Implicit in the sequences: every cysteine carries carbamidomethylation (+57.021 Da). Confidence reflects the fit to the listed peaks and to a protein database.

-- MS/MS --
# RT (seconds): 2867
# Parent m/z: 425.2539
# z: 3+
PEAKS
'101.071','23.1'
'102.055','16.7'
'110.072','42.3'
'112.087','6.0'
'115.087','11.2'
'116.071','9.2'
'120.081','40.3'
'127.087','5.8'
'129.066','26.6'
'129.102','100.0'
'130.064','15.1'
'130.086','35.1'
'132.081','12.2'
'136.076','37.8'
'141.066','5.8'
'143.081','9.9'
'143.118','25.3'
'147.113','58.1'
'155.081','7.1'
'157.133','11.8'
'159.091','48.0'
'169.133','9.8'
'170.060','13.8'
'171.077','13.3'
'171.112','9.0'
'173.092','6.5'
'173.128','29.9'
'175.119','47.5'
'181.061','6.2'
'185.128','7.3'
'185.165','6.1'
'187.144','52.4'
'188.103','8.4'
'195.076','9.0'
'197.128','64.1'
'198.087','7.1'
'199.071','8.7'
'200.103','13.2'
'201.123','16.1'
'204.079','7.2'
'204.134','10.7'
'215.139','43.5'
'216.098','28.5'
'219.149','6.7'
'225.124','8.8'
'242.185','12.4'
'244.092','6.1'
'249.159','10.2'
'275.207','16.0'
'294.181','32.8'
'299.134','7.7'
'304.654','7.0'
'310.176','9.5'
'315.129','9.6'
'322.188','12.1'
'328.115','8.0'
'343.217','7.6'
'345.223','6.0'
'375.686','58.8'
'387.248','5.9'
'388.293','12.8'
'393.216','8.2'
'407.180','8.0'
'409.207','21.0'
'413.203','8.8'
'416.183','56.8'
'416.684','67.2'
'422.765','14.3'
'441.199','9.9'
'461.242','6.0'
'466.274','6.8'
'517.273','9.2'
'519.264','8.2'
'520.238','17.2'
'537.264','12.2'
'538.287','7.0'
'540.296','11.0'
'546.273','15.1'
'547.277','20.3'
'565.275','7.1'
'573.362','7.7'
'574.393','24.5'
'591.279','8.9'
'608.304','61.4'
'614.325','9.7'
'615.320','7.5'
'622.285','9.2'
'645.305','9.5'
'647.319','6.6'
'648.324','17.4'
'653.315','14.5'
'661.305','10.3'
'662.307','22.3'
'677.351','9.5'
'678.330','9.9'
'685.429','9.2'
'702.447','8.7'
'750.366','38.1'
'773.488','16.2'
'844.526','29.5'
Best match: TNTLAAQSVIKK, probability 0.99
Mods: none | Calculated mass: 1272.7402 Da | Mass error: -0.2 ppm | Share of listed intensity explained: 23% | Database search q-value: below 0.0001 | Taxon: Mus musculus
Fragment ions: 101.071 Q immonium; 129.102 y1-H2O; 130.086 y1-NH3; 147.113 y1; 188.103 a2; 198.087 b2-H2O; 199.071 b2-NH3; 216.098 b2; 275.207 y2; 299.134 b3-H2O; 343.217 y6-NH3 2+; 387.248 y7 2+; 388.293 y3; 413.203 b4-NH3; 422.765 y8 2+; 574.393 y5; 685.429 y6-NH3; 702.447 y6; 773.488 y7; 844.526 y8

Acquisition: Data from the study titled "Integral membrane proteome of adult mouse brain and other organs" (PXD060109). Material from Mus musculus was analysed. Sample conditions: genotype: wild type; material: lung; extract: integral membrane fraction (carbonate-extracted); time: adult. Digestion of the proteins employed trypsin.